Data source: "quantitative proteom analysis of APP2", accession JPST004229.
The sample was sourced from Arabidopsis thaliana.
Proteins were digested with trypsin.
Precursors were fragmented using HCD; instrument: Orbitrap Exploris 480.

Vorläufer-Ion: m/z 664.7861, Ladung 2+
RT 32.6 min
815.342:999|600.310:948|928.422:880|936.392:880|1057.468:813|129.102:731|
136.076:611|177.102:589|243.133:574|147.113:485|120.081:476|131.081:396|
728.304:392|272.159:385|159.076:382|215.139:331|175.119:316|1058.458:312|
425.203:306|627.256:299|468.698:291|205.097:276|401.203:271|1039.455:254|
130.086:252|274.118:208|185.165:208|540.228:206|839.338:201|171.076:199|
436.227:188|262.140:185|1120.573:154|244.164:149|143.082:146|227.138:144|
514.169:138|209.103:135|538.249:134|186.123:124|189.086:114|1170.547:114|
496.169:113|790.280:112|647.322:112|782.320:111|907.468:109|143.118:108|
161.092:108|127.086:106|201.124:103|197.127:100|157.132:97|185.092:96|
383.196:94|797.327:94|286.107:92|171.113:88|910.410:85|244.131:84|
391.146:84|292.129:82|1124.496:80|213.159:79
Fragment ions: 147.113 y1 | 538.249 y4 | 782.320 y6 | 839.338 y7 | 936.392 y8 | 468.698 y8++ | 205.097 b2 | 292.129 b3 | 129.102 y1-H2O | 130.086 y1-NH3 | 274.118 b3-H2O | 177.102 a2 | 120.081 imm F
Plausible peptides:
- GFSTPGDEDFEK: 99%
Mods: none
Elemental formula: C58H81N13O23
Intensity explained: 27%
Bonds covered: 7 of 11
Measured neutral mass: 1327.558 Da
Peptide ends: one end was not made by the enzyme
Residues the ladder does not order: G1-F2, D7-E8, D9-E11